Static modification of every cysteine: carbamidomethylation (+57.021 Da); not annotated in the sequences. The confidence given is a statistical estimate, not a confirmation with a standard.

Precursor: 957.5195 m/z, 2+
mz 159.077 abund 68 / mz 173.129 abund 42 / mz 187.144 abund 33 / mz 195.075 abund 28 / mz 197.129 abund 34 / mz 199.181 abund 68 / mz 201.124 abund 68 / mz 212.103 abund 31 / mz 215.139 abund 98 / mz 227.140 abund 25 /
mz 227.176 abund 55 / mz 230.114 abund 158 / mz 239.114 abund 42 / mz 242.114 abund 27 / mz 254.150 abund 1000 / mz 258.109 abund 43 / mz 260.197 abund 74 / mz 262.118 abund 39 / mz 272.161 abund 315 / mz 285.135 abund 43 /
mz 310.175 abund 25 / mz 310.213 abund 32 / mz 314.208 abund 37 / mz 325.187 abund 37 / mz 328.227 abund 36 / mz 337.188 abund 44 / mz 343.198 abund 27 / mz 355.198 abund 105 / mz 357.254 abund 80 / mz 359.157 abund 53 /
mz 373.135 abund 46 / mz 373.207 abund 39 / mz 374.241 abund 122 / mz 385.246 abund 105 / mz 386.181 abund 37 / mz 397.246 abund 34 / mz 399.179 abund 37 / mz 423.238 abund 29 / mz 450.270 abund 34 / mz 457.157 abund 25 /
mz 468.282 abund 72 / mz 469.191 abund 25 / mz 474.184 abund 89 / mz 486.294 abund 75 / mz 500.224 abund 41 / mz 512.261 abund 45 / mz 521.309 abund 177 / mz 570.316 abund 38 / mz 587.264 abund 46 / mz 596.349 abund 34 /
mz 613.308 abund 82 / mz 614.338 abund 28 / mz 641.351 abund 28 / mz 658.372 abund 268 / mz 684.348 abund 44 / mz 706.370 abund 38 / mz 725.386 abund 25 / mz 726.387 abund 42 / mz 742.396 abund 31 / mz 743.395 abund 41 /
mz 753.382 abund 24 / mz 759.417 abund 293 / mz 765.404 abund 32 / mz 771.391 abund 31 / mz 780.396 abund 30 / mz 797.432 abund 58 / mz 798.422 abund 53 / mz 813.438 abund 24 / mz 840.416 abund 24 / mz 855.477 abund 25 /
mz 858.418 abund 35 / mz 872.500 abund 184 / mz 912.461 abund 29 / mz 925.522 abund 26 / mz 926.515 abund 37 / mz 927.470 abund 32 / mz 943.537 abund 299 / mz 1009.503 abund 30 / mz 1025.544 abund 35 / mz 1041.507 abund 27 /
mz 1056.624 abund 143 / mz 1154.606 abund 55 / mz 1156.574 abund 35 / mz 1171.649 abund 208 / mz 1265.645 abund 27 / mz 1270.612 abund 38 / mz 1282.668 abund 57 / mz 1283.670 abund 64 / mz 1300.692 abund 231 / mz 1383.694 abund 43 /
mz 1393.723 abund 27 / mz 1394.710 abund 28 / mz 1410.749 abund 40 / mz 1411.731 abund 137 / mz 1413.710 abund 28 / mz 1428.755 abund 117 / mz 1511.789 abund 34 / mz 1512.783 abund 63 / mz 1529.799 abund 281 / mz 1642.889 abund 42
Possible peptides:
#1 ASLLTQEDIALTHFNLK (secure)
Calculated monoisotopic mass: 1913.0258 Da
Precursor error: -0.7 ppm
Cleavages seen: 14 of 16
Precursor neutral mass: 1913.024 Da
Termini: one end was not made by the enzyme
Residues the ladder does not order: A1-S2, L16-K17
Marked peaks: {"159.08": "b2", "173.13": "internal SL-CO", "187.14": "internal LT-CO", "197.13": "internal LT-H2O", "199.18": "internal LL-CO", "201.12": "internal SL", "212.10": "internal TQ-H2O", "215.14": "internal LT", "227.18": "internal LL", "230.11": "internal TQ", "239.11": "internal TH", "254.15": "b3-H2O", "258.11": "internal QE", "260.20": "y2", "262.12": "internal FN", "272.16": "b3", "285.14": "internal HF", "314.21": "internal SLL", "325.19": "internal LTQ-H2O", "343.20": "internal LTQ", "359.16": "internal TQE", "373.14": "internal QED", "374.24": "y3", "385.25": "b4", "386.18": "internal THF", "399.18": "internal HFN", "423.24": "internal ALTH", "468.28": "b5-H2O", "474.18": "internal TQED", "486.29": "b5", "500.22": "internal THFN", "512.26": "internal HFNL", "521.31": "y4", "658.37": "y5", "706.37": "y12-NH3(2+)", "725.39": "b7-H2O", "742.40": "y6-NH3", "743.40": "b7", "759.42": "y6", "765.40": "y13(2+)", "813.44": "y14-NH3(2+)", "840.42": "b8-H2O", "855.48": "y7-NH3", "858.42": "b8", "872.50": "y7", "925.52": "y8-H2O", "926.52": "y8-NH3", "943.54": "y8", "1056.62": "y9", "1171.65": "y10", "1283.67": "y11-NH3", "1300.69": "y11", "1393.72": "b13", "1410.75": "y12-H2O", "1411.73": "y12-NH3", "1428.76": "y12", "1511.79": "y13-H2O", "1512.78": "y13-NH3", "1529.80": "y13", "1642.89": "y14"}

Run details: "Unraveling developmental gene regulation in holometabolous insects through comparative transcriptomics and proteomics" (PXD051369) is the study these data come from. Taxonomy: Bombyx mori. Recorded for this sample: material: whole animal; time: egg, freshly laid (white); stage: egg. The digestion used trypsin. Fragment spectra were generated by HCD and measured on Orbitrap Exploris 480.